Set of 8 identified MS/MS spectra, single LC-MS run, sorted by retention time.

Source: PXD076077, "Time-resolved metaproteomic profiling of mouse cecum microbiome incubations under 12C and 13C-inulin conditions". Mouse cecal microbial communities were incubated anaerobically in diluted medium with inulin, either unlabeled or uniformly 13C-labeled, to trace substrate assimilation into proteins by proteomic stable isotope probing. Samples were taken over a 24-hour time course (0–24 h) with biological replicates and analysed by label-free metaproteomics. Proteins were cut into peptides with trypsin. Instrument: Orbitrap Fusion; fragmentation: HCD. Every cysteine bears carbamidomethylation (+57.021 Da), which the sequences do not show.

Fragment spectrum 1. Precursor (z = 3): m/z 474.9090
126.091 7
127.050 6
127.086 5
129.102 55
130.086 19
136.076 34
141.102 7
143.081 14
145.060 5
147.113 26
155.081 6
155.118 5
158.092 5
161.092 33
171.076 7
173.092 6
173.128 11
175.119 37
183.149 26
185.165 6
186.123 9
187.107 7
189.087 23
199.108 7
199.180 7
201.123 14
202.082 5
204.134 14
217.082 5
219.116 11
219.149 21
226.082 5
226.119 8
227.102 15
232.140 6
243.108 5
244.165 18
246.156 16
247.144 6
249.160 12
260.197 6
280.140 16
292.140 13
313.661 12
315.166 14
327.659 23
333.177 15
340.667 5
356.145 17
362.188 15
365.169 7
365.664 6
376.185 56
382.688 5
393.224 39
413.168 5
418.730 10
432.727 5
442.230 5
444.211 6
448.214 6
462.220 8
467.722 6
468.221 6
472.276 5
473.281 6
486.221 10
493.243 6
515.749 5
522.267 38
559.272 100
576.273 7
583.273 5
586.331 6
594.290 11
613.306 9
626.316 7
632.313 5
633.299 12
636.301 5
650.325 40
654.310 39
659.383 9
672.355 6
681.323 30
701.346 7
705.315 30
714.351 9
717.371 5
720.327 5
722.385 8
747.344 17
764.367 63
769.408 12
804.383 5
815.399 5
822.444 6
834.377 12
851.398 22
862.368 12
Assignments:
127.086	a(2)
129.102	y(1)-H2O
130.086	y(1)-NH3
147.113	y(1)
155.081	b(2)
186.123	y(2)-H2O
187.107	y(2)-NH3
204.134	y(2)
226.119	internal GPA
280.140	y(5)^2
292.140	b(3)
315.166	y(3)-H2O
327.659	b(7)^2
333.177	y(3)
356.145	internal PEE
376.185	b(8)^2
413.168	internal PEEG
432.727	b(9)^2
444.211	y(4)-H2O
462.220	y(4)
486.221	b(5)
559.272	y(5)
583.273	b(6)
626.316	a(7)
636.301	b(7)-H2O
654.310	b(7)
672.355	y(6)
769.408	y(7)
Ranked matches:
#1 GPHHGPAPIPEEGK [0.99]
Elemental formula: C63H95N19O19

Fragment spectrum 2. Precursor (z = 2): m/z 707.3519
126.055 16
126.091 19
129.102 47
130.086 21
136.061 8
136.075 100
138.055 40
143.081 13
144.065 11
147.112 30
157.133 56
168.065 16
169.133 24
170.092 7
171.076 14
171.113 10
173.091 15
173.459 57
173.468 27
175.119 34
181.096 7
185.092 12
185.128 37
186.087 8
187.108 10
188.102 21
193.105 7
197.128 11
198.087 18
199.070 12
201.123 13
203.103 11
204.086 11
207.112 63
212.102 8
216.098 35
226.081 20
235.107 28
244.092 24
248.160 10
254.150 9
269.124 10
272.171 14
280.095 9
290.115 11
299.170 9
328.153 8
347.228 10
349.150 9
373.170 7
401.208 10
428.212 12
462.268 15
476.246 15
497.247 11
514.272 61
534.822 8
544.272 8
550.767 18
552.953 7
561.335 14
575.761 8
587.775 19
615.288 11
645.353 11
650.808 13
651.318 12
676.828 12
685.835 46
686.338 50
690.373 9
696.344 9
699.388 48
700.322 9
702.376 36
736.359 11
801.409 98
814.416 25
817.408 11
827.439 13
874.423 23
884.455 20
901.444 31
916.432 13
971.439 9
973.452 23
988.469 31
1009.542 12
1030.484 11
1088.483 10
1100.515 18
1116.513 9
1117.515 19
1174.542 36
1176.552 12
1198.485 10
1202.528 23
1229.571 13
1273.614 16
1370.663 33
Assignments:
157.133	a(2)
175.119	y(1)
185.128	b(2)
401.208	b(4)
462.268	y(4)
550.767	y(10)^2
561.335	y(5)
615.288	y(11)^2
650.808	y(12)^2
690.373	y(6)
827.439	y(7)
884.455	y(8)
1100.515	y(10)
1229.571	y(11)
Ranked matches:
#1 LAESEGHEVVTSR [0.90]
Elemental formula: C58H96N18O23

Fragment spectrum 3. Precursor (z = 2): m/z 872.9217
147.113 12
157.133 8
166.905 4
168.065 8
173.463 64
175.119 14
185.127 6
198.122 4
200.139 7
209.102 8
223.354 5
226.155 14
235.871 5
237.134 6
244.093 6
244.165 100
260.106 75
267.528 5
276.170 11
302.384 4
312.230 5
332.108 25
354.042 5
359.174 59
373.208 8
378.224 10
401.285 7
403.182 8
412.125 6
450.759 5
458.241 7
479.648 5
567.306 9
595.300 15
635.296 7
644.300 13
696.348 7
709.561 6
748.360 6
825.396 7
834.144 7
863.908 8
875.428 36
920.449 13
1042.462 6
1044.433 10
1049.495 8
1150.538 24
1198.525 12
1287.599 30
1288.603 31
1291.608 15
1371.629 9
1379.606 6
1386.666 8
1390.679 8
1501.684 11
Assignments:
147.113	y(1)
226.155	y(2)-H2O
237.134	internal VH
244.165	y(2)
260.106	b(2)
359.174	b(3)
403.182	internal TETA
458.241	b(4)
567.306	a(5)
595.300	b(5)
635.296	y(12)-H2O^2
644.300	y(12)^2
696.348	b(6)
748.360	y(7)
825.396	b(7)
863.908	precursor-H2O^2
920.449	y(9)
1049.495	y(10)
1150.538	y(11)
1287.599	y(12)
1288.603	y(12) iso1
1386.666	y(13)
1501.684	b(14)
Ranked matches:
#1 MQVVHTETAQSTGMPK [0.99]
Elemental formula: C72H121N21O25S2

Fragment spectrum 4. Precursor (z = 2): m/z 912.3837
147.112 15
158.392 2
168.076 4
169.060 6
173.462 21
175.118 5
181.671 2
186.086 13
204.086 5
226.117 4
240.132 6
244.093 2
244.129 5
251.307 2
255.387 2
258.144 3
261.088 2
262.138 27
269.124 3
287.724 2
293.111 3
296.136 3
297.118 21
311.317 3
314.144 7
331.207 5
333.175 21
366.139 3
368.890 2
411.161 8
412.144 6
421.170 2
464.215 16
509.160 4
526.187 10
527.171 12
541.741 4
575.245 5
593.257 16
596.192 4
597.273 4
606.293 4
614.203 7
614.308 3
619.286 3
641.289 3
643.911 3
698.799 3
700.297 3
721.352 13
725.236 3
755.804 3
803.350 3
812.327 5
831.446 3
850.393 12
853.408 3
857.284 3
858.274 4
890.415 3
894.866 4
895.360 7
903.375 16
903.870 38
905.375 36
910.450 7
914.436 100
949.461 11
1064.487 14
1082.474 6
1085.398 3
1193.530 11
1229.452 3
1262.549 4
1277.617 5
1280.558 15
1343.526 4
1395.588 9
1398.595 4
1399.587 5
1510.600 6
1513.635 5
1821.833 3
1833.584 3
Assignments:
147.112	y(1)
168.076	b(2)-H2O
169.060	b(2)-NH3
186.086	b(2)
240.132	internal EK-H2O
244.093	internal QD
244.129	y(2)-H2O
258.144	internal EK
261.088	internal EM
262.138	y(2)
296.136	b(3)-H2O
297.118	b(3)-NH3
314.144	b(3)
333.175	y(3)
411.161	b(4)-H2O
412.144	b(4)-NH3
464.215	y(4)
526.187	b(5)-H2O
527.171	b(5)-NH3
575.245	y(5)-H2O
593.257	y(5)
597.273	y(10)^2
614.203	b(6)-NH3
721.352	y(6)
755.804	y(13)^2
850.393	y(7)
857.284	b(8)-H2O
858.274	b(8)-NH3
903.375	precursor-H2O^2
903.870	precursor-NH3^2
949.461	y(8)
1064.487	y(9)
1085.398	b(10)-H2O
1193.530	y(10)
1262.549	y(11)-H2O
1280.558	y(11)
1343.526	b(12)-NH3
1395.588	y(12)
1510.600	y(13)
Ranked matches:
#1 QGQDDSEDVEKEMADK [0.99]
Elemental formula: C71H114N20O34S

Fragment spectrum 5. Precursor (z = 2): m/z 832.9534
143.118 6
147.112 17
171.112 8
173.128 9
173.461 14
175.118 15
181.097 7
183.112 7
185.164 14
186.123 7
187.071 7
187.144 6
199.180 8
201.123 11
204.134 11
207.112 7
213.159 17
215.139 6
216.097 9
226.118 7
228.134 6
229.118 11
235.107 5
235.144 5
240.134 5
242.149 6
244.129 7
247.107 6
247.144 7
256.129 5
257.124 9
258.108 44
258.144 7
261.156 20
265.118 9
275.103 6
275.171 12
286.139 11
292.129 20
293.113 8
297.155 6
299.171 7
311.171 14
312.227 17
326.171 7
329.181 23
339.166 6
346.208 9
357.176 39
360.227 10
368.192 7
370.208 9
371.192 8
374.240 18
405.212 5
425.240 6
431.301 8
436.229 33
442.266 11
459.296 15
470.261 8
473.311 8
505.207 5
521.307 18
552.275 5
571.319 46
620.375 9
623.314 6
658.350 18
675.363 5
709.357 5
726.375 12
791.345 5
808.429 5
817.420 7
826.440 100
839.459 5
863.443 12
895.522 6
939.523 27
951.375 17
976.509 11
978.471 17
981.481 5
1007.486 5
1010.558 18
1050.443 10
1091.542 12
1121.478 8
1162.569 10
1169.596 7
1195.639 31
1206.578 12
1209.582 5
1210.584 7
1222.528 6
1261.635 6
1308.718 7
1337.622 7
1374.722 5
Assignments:
147.112	y(1)
186.123	y(2)-H2O
204.134	y(2)
226.118	internal PGA
256.129	internal PAS
257.124	internal GQA
258.108	b(3)
258.144	y(3)-NH3
275.171	y(3)
286.139	internal GEV
297.155	internal PGAA
299.171	internal IGQ
329.181	y(4)-NH3
339.166	b(4)-H2O
346.208	y(4)
357.176	b(4)
368.192	internal PGAAA
370.208	internal IGQA
405.212	y(10)-NH3^2
442.266	a(5)
470.261	b(5)
571.319	y(7)
658.350	y(8)
709.357	b(8)-NH3
726.375	b(8)
808.429	y(10)-H2O
826.440	y(10)
839.459	b(9)
939.523	y(11)
1010.558	y(12)
1195.639	y(14)
1308.718	y(15)
Ranked matches:
#1 AGEVIGQALPASPGAAAGK [0.99]
Elemental formula: C72H121N21O24

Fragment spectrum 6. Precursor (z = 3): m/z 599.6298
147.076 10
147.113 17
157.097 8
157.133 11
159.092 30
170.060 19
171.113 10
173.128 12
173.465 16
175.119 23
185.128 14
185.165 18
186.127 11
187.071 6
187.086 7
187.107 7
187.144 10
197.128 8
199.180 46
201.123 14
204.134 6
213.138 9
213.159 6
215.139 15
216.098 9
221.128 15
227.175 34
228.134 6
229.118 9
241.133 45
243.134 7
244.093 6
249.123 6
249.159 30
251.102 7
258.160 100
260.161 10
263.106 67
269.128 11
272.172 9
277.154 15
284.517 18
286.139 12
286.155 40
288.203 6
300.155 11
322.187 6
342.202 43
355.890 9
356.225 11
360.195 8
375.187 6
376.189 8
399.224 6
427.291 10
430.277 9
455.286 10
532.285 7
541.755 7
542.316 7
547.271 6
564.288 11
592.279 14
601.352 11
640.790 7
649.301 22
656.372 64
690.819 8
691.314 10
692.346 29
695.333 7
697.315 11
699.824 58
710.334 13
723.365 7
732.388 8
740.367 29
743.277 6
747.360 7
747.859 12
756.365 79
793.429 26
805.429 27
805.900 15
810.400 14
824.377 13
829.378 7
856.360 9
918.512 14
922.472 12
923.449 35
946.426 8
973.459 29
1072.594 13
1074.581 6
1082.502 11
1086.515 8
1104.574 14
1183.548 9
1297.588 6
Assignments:
159.092	immonium W
175.119	y(1)
258.160	a(2)
286.155	b(2)
288.203	y(2)
430.277	y(4)
541.755	y(9)^2
592.279	y(10)^2
640.790	y(11)-NH3^2
649.301	y(11)^2
656.372	y(6)
690.819	y(12)-H2O^2
691.314	y(12)-NH3^2
699.824	y(12)^2
747.360	y(13)-H2O^2
747.859	y(13)-NH3^2
756.365	y(13)^2
793.429	y(7)
805.900	y(14)^2
922.472	y(8)
1082.502	y(9)
1183.548	y(10)
1297.588	y(11)
Ranked matches:
#1 WVITNTCEHPEAALR [0.99]
Elemental formula: C78H121N23O24S

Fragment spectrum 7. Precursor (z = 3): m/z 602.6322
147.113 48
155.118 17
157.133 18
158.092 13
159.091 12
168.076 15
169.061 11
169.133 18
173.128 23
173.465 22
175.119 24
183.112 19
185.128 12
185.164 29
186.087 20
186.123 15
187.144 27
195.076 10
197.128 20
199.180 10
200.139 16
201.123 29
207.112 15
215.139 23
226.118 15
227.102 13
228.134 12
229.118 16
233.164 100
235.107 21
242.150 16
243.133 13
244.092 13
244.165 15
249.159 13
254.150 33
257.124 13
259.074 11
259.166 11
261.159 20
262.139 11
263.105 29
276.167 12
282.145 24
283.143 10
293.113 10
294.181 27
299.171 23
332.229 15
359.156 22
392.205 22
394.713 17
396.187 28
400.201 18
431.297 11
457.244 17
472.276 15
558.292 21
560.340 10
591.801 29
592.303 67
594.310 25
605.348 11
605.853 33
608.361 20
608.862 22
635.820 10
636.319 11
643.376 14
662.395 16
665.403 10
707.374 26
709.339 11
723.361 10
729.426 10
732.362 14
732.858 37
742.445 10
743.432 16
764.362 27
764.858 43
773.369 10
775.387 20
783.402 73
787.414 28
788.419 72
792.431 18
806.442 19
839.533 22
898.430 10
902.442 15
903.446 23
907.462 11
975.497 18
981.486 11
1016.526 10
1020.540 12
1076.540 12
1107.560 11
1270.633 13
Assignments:
147.113	y(1)
233.164	a(2)
261.159	b(2)
332.229	y(3)
431.297	y(4)
560.340	y(5)
635.820	y(11)^2
636.319	y(11)^2 iso1
643.376	y(6)-CH4SO
707.374	y(6)
709.339	y(12)^2
742.445	y(7)-CH4SO
764.362	y(13)-H2O^2
764.858	y(13)-NH3^2
773.369	y(13)^2
806.442	y(7)
903.446	precursor^2
1020.540	y(9)
1107.560	y(10)
1270.633	y(11)
Ranked matches:
#1 FIQM(ox)YSDVVM(ox)EVGKK [0.99]
Elemental formula: C80H128N18O25S2

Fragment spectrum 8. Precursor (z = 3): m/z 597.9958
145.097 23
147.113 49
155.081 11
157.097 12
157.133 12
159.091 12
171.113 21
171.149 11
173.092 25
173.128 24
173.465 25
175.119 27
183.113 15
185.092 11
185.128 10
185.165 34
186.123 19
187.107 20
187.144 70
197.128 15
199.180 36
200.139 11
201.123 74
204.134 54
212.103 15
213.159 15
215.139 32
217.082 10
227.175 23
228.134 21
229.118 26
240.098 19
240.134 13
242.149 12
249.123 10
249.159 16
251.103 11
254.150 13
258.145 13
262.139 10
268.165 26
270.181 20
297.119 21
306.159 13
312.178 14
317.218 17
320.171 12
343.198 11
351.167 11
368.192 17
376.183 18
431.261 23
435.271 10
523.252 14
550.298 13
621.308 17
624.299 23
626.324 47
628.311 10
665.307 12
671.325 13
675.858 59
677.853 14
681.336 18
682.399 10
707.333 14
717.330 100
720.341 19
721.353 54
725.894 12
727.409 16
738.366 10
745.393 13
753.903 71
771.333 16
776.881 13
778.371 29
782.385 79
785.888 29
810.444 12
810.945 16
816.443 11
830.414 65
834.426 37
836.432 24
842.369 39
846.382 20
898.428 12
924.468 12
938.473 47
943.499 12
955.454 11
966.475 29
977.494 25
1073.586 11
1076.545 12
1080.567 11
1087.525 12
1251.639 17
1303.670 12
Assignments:
145.097	a(2)
147.113	y(1)
155.081	b(2)-H2O
173.092	b(2)
186.123	y(2)-H2O
187.107	y(2)-NH3
204.134	y(2)
268.165	b(3)-H2O
270.181	internal IGV
317.218	y(3)
343.198	b(4)
431.261	y(4)
626.324	y(12)^2
675.858	y(13)^2
745.393	y(15)-NH3^2
753.903	y(15)^2
810.444	y(16)^2
810.945	y(16)^2 iso1
1251.639	y(12)
Ranked matches:
#1 ATIGVVGNGDHNLINLGK [0.99]
Elemental formula: C77H130N24O25